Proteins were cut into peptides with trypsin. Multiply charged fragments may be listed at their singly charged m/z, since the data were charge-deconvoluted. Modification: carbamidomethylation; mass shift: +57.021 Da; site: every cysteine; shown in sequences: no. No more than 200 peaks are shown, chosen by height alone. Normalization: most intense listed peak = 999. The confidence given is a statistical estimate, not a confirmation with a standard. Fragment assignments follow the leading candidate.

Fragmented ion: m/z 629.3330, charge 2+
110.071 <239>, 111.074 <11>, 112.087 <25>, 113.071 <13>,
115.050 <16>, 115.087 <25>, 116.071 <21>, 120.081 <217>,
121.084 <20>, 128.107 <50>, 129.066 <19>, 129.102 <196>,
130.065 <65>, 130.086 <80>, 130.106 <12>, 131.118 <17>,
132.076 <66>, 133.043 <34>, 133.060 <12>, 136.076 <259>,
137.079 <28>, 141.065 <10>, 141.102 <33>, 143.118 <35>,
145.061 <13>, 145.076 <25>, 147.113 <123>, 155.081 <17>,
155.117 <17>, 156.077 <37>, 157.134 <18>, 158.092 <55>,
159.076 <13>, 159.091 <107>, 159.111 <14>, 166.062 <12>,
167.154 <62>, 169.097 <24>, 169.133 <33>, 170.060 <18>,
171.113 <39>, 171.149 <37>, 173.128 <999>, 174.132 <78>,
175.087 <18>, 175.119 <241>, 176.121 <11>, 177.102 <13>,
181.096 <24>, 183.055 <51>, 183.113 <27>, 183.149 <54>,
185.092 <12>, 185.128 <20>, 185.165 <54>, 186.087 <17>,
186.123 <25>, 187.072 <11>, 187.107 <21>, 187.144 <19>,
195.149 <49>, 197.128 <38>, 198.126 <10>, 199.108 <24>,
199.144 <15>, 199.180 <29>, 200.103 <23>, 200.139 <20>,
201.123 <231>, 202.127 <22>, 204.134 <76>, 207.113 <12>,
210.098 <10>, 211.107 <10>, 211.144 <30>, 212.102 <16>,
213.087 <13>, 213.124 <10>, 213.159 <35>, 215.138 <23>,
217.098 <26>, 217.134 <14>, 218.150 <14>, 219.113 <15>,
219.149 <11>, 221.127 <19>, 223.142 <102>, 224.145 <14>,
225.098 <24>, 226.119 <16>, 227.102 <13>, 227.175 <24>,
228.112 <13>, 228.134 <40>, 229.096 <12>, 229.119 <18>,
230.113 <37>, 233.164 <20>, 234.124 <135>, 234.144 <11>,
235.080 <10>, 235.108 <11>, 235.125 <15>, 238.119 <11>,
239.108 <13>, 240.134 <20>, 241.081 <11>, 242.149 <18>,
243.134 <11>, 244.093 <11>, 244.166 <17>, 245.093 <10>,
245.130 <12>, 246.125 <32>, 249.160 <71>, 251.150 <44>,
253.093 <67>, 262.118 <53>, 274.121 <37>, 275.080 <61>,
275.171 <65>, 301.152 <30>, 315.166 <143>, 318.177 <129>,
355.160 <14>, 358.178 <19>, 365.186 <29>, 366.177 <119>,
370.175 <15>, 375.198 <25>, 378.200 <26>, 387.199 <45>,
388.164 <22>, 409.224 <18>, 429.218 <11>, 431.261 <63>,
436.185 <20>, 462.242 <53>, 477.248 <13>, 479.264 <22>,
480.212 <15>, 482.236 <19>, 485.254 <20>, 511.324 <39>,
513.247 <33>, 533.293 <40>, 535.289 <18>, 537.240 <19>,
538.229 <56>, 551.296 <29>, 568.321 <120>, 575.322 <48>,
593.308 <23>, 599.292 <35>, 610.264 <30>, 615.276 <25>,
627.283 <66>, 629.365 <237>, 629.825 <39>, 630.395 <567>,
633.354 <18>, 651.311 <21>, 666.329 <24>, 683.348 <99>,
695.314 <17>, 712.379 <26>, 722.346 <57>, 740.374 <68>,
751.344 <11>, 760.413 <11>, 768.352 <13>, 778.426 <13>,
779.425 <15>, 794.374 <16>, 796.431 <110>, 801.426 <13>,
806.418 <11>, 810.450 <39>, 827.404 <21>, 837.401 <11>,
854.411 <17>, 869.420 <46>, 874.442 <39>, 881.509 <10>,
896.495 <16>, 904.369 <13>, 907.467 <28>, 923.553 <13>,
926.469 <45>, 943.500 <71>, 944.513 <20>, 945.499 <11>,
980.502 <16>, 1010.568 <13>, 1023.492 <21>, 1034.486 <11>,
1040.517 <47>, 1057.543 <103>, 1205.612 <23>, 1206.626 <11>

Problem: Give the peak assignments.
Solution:
110.071,Imm-H
111.074,Imm-H 13C
120.081,Imm-F
121.084,Imm-F 13C
129.102,y1-H2O
130.086,y1-NH3
130.106,y1-H2O 13C
147.113,y1
173.128,a2
174.132,a2 13C
183.113,b2-H2O
186.123,y2-H2O
187.107,y2-NH3
200.139,internal-IN-CO
201.123,b2
202.127,b2 13C
204.134,y2
225.098,internal-DH-CO
228.134,internal-IN
229.119,internal-LD
234.124,internal-NF-CO
251.150,internal-HI
253.093,internal-DH
262.118,internal-NF
301.152,y3-NH3
315.166,b3
318.177,y3
366.177,internal-LDH
431.261,y4
479.264,internal-LDHI
513.247,internal-FLDH
551.296,y5-NH3
568.321,y5
575.322,b5
683.348,y6
778.426,y7-H2O
796.431,y7
827.404,b7
926.469,y8-NH3
943.500,y8
1040.517,y9-NH3
1057.543,y9

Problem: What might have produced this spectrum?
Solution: SINFLDHINGK
P(correct): 0.99

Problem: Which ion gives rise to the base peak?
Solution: The identity of the m/z 173.128 peak is a2: the first 2 residues (SI), charge 1+, minus CO.

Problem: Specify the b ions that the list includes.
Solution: b2, b3, b5 and b7.